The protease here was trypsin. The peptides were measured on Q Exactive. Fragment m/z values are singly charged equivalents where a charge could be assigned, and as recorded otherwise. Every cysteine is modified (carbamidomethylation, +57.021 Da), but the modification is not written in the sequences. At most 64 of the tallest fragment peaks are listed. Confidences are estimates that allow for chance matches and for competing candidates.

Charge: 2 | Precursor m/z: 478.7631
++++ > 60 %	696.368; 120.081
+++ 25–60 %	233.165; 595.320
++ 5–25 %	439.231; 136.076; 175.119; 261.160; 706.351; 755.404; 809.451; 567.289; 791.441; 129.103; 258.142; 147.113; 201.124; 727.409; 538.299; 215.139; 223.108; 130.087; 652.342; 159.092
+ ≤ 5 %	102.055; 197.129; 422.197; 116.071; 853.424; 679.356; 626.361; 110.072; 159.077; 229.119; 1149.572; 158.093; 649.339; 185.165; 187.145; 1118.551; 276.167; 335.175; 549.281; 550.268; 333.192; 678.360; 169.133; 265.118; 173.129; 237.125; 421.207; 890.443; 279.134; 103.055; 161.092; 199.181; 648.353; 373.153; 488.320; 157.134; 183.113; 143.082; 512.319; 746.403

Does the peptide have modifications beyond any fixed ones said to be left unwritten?
No, there is none to report.

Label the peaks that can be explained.
175.119: y1, 276.167: y2, 439.231: y3, 538.299: y4, 595.320: y5, 696.368: y6, 809.451: y7, 261.160: b2, 158.093: y1-NH3, 678.360: y6-H2O, 791.441: y7-H2O, 233.165: a2, 159.077: int(TG), 187.145: int(LT-CO), 197.129: int(LT-H2O), 215.139: int(LT), 237.125: int(YT-CO), 265.118: int(YT), 421.207: int(TGVY), 120.081: imm(F), 136.076: imm(Y)

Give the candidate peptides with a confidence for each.
FLTGVYTR
Confidence in the match: confident